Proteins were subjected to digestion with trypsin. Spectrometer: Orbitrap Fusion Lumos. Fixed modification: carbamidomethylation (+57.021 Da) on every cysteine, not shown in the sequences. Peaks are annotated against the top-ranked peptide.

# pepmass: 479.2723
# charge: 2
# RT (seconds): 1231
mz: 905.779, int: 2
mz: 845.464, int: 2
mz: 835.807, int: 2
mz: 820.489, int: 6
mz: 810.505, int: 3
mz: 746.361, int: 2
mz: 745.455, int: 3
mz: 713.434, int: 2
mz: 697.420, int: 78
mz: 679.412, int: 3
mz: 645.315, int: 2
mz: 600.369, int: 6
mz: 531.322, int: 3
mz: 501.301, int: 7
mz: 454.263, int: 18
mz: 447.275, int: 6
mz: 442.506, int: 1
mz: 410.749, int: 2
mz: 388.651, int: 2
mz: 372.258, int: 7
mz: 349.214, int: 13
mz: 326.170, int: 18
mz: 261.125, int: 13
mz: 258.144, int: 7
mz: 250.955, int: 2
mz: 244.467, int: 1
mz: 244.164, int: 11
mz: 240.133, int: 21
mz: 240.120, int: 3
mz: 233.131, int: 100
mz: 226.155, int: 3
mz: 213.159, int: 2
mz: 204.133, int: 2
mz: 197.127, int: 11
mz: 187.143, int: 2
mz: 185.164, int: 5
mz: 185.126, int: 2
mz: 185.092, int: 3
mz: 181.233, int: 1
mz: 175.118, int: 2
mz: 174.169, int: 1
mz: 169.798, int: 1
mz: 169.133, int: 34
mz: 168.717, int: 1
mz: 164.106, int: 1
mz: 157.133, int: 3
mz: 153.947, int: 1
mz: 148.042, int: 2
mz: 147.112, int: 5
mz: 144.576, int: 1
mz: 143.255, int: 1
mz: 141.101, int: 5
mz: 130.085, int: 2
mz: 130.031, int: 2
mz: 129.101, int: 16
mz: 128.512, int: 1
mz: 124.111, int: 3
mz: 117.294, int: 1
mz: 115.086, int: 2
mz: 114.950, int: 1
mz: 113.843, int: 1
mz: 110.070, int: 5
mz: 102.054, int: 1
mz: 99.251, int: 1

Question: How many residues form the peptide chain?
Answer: The peptide has 8 residues.

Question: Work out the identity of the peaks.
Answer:
a2 233.131
y6 697.420
internal-EK-H2O 240.133
internal-PVE 326.170
internal-PVEK 454.263
y1-H2O 129.101
y6^2 349.214
b2 261.125
b2-CH4SO 197.127
y2 244.164
internal-EK 258.144
y3 372.258
y4 501.301
parent-CH4SO^2 447.275
y5 600.369
y1 147.112
y2-H2O 226.155
y6-H2O 679.412
y7 810.505
y1-NH3 130.085
Imm-E 102.054

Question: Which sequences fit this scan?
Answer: M[Oxidation]LPVEKPK (0.99)